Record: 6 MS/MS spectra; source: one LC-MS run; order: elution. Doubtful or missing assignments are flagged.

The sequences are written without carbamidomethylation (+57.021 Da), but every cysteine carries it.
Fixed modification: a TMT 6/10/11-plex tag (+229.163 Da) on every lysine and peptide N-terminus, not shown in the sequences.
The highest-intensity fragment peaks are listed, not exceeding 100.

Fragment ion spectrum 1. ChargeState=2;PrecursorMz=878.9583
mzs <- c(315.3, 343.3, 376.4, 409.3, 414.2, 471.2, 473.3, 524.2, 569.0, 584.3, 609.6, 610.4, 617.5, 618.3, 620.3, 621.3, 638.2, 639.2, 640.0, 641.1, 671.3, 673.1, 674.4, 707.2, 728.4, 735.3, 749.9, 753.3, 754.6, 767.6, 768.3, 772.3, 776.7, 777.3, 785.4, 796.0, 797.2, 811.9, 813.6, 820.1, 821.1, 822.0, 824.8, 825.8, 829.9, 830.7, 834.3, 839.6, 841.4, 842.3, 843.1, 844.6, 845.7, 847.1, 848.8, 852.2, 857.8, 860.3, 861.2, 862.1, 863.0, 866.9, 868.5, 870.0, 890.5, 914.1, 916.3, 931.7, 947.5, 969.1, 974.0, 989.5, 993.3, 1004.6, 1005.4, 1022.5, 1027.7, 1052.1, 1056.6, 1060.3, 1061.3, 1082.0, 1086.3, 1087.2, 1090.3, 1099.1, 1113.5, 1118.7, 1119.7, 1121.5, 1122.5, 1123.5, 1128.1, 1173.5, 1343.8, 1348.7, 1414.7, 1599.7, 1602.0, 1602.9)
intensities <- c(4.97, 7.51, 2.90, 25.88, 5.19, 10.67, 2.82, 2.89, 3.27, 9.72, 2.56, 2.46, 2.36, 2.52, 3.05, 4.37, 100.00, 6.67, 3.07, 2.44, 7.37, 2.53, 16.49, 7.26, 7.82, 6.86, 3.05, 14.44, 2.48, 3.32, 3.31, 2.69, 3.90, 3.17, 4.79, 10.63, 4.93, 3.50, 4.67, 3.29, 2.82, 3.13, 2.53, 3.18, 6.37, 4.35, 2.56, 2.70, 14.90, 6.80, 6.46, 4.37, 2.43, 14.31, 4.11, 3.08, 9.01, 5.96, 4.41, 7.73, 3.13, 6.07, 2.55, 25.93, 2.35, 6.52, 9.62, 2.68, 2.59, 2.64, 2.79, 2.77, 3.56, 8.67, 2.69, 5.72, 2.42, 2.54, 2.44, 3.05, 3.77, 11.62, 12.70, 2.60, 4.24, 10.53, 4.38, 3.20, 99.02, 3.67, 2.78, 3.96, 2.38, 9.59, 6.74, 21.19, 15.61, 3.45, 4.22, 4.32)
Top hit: IAGLSGIYN[Deamidated]GGDFSR
Probability correct: 0.99
Fragment ions: 315.3 [a1] | 343.3 [b1] | 409.3 [y3] | 414.2 [b2] | 471.2 [b3] | 524.2 [y4] | 584.3 [b4] | 620.3 [y6-H2O] | 621.3 [y6-NH3] | 638.2 [y6] | 639.2 [y6 iso1] | 671.3 [b5] | 728.4 [b6] | 735.3 [y7-H2O] | 753.3 [y7] | 841.4 [b7] | 842.3 [b7 iso1] | 870.0 [precursor-H2O++] | 916.3 [y8] | 1004.6 [b8] | 1005.4 [b8 iso1] | 1086.3 [y10] | 1087.2 [y10 iso1] | 1119.7 [b9] | 1173.5 [y11] | 1348.7 [b12] | 1414.7 [y14]

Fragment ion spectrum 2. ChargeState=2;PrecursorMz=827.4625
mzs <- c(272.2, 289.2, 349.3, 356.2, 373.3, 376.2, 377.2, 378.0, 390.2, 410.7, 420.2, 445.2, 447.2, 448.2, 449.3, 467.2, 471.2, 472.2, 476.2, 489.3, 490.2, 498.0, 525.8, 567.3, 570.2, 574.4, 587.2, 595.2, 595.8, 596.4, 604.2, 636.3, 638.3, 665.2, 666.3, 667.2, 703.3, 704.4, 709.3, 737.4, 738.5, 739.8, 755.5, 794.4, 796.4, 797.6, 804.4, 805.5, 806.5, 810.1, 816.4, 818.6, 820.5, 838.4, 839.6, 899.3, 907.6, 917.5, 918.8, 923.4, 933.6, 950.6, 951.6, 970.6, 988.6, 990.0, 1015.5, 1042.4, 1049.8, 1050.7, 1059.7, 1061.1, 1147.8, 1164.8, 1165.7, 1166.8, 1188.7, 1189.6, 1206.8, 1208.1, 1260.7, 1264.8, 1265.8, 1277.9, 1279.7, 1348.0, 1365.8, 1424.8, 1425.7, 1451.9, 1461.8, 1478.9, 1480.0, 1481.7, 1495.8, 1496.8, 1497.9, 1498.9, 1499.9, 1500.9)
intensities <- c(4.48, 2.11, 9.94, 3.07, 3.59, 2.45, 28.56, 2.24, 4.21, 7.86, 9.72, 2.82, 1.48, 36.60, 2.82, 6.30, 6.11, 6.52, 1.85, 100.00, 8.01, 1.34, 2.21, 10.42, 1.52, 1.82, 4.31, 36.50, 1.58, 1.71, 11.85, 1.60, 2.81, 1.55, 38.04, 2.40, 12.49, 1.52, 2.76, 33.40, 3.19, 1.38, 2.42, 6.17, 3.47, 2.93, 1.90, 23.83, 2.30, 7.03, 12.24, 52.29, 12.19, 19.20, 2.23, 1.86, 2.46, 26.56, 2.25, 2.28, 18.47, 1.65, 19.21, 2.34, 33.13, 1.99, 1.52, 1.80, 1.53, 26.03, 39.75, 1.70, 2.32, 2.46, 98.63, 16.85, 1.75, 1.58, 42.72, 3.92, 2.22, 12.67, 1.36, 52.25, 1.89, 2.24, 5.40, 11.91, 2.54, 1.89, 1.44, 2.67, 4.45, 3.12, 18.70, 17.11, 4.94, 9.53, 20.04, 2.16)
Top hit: FAFAATLVDVTNR
Probability correct: 0.99
Fragment ions: 272.2 [y2-NH3] | 289.2 [y2] | 349.3 [a1] | 373.3 [y3-NH3] | 377.2 [b1] | 378.0 [b1 iso1] | 390.2 [y3] | 420.2 [a2] | 448.2 [b2] | 449.3 [b2 iso1] | 471.2 [y4-H2O] | 472.2 [y4-NH3] | 489.3 [y4] | 490.2 [y4 iso1] | 567.3 [a3] | 587.2 [y5-NH3] | 595.2 [b3] | 604.2 [y5] | 638.3 [a4] | 666.3 [b4] | 667.2 [b4 iso1] | 703.3 [y6] | 704.4 [y6 iso1] | 709.3 [a5] | 737.4 [b5] | 738.5 [b5 iso1] | 816.4 [y7] | 818.6 [precursor-H2O++] | 820.5 [b6-H2O] | 838.4 [b6] | 839.6 [b6 iso1] | 917.5 [y8] | 933.6 [b7-H2O] | 951.6 [b7] | 970.6 [y9-H2O] | 988.6 [y9] | 1050.7 [b8] | 1059.7 [y10] | 1147.8 [b9-H2O] | 1165.7 [b9] | 1166.8 [b9 iso1] | 1206.8 [y11] | 1260.7 [y12-NH3] | 1264.8 [b10] | 1265.8 [b10 iso1] | 1277.9 [y12] | 1365.8 [b11] | 1480.0 [b12]

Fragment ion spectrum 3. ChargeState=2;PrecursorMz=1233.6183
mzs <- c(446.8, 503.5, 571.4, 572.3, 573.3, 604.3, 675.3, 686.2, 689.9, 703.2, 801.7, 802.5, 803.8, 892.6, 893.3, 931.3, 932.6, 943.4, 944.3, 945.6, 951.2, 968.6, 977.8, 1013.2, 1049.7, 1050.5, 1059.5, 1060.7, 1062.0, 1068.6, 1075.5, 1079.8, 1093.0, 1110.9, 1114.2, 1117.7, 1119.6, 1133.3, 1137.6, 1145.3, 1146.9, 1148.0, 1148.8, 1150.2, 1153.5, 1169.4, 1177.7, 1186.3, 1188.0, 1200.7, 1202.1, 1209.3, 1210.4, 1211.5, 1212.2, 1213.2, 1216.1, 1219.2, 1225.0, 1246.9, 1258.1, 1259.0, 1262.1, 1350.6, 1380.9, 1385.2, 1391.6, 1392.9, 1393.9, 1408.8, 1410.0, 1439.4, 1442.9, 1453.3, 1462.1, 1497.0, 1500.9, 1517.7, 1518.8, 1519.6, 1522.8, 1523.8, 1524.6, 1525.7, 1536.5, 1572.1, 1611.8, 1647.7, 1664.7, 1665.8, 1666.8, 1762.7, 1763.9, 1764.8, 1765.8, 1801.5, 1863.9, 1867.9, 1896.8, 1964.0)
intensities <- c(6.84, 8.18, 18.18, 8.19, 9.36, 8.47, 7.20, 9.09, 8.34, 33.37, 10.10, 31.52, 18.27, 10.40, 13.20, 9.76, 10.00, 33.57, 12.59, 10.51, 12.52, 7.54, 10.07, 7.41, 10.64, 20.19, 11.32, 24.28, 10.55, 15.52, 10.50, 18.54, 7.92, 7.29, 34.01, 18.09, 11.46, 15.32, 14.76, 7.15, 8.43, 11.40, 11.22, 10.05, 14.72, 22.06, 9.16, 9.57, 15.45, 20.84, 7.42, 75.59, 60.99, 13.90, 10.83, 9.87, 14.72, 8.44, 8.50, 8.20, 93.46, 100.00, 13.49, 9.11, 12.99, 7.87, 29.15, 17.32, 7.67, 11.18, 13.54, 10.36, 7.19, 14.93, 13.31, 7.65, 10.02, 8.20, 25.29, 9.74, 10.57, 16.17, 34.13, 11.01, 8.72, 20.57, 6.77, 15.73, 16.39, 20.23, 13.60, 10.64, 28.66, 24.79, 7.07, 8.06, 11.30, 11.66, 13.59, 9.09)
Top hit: LCTVVEQGSGMMPCDVALLR via the M+1 peak
Probability correct: 0.85
Alternatives: LCTVVEQ[Deamidated]GSGMMPCDVALLR (prob. 0.05)
A deamidated peptide is hard to tell from a heavier isotope of the unmodified one.
Fragment ions (top candidate): 571.4 [y5] | 572.3 [y5 iso1] | 604.3 [b3] | 686.2 [y6] | 703.2 [b4] | 802.5 [b5] | 931.3 [b6 or y17++] | 943.4 [y8] | 944.3 [y8 iso1] | 1059.5 [b7] | 1062.0 [y19++] | 1391.6 [b11] | 1517.7 [y14-NH3] | 1522.8 [b12] | 1762.7 [y16]

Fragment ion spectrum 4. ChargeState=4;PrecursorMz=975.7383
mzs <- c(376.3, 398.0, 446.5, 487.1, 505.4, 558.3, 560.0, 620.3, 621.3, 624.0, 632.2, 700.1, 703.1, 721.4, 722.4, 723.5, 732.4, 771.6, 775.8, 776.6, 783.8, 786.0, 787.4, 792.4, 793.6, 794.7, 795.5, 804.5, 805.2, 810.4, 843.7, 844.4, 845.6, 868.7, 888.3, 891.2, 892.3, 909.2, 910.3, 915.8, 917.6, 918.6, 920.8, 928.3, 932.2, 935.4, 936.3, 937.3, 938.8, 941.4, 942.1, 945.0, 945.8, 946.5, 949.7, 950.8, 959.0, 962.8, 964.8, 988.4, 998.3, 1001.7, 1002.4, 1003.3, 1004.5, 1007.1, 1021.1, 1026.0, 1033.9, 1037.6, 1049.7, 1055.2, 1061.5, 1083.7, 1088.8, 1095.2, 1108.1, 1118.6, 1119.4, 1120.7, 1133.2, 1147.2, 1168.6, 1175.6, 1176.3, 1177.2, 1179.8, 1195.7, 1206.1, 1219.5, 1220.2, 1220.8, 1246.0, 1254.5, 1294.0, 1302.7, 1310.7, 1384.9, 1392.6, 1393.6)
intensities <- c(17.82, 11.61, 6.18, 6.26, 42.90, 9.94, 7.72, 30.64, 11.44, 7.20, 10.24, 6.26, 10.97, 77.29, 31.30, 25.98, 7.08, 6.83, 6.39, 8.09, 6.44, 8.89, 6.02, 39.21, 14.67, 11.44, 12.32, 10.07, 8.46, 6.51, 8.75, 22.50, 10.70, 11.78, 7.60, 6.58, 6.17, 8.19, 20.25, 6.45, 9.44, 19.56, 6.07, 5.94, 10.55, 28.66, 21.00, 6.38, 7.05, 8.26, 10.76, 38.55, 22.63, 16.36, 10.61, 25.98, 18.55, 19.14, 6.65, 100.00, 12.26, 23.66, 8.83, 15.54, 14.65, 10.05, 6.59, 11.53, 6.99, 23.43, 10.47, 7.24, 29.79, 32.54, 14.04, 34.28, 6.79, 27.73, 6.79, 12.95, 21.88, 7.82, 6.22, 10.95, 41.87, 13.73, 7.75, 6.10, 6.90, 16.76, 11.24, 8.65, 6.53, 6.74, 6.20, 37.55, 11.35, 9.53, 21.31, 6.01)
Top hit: GSLAYPNGEPASDVVMALYQGSSLQDEVATDEK
Probability correct: 0.99
Fragment ions: 376.3 [y1] | 505.4 [y2] | 558.3 [b4] | 620.3 [y3] | 621.3 [y3 iso1] | 721.4 [y4 or b5] | 732.4 [y11++] | 792.4 [y5] | 793.6 [y5 iso1] | 804.5 [y13++] | 945.0 [b17++] | 1001.7 [b18++] | 1118.6 [b9] | 1119.4 [b9 iso1] | 1147.2 [b20++] | 1175.6 [b21++]

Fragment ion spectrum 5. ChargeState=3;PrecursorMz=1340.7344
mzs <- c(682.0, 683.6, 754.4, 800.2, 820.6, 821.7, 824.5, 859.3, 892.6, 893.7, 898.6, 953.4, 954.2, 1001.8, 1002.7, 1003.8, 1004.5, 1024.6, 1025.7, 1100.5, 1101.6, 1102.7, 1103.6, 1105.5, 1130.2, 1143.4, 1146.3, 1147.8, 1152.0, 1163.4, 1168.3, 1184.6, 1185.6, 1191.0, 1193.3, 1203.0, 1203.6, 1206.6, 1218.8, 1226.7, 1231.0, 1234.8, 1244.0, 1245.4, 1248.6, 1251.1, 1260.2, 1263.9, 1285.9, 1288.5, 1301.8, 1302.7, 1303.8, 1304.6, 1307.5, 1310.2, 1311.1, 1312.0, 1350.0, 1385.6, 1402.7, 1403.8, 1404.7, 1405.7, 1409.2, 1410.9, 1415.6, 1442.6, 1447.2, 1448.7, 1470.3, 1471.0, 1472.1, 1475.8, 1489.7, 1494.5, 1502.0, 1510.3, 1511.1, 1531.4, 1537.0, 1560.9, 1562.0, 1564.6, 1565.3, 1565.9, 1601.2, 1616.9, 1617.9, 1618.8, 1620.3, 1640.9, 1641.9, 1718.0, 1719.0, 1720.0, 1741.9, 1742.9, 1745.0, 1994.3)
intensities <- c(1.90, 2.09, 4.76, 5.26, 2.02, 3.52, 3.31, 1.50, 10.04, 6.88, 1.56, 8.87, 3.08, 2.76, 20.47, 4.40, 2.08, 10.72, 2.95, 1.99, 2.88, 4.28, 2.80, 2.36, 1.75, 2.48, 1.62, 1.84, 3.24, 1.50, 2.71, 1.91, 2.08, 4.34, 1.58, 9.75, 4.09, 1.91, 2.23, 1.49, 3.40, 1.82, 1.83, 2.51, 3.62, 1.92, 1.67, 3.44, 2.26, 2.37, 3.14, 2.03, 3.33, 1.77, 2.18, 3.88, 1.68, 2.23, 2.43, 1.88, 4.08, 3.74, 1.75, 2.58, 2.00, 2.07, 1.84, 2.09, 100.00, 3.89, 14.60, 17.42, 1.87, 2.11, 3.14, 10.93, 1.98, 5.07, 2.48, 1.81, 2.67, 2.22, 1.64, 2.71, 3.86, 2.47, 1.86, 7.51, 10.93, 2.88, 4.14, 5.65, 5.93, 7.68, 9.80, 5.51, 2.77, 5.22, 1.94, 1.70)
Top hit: YTLTLAPGQEVTLTPITSYTPIESIVPEAAEQ[Deamidated]K
Probability correct: 0.80
Fragment ions: 892.6 [b6] | 893.7 [b6 iso1] | 953.4 [y15++] | 1002.7 [y7] | 1003.8 [y7 iso1] | 1101.6 [y8] | 1203.0 [y20++] | 1301.8 [y10] | 1302.7 [y10 iso1] | 1303.8 [b10] | 1304.6 [b10 iso1] | 1402.7 [b11] | 1616.9 [b13] | 1640.9 [y13] | 1641.9 [y13 iso1] | 1718.0 [b14] | 1719.0 [b14 iso1] | 1741.9 [y14]

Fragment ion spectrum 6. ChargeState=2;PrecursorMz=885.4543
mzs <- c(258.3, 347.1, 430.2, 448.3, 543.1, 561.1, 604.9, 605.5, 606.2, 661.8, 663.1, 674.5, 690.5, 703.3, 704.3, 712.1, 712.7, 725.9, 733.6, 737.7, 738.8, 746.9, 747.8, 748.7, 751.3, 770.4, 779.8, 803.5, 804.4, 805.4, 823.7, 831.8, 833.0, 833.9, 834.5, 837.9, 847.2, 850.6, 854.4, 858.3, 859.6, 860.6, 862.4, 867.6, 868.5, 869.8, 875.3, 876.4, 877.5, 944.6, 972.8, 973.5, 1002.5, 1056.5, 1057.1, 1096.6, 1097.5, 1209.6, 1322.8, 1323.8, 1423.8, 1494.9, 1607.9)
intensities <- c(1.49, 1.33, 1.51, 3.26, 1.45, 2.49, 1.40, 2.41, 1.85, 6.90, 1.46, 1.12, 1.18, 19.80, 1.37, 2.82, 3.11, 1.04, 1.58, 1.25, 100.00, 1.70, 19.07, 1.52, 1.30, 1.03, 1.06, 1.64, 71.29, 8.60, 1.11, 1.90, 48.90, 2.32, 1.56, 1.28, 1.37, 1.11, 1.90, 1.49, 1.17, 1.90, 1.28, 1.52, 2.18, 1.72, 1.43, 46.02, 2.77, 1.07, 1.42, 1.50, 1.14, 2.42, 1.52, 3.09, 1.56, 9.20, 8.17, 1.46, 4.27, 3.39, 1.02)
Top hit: WIECDYIITALGS
Probability correct: 0.98
Fragment ions: 448.3 [y5] | 876.4 [precursor-H2O++] | 1096.6 [b6] | 1097.5 [b6 iso1] | 1209.6 [b7] | 1322.8 [b8] | 1323.8 [b8 iso1] | 1423.8 [b9] | 1494.9 [b10]

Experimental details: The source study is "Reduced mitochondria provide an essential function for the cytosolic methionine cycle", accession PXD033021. Sample: Paratrimastix pyriformis. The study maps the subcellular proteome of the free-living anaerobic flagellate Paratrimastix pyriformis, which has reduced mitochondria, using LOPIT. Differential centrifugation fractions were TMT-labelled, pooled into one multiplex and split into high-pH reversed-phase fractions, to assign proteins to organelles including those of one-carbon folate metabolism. Recorded for this sample: material: cells; tmt channels: differential centrifugation subcellular fractions (LOPIT). Digestion protease: trypsin. Acquisition: CID on Orbitrap Fusion. Expect fragment mass errors of up to 0.5 m/z.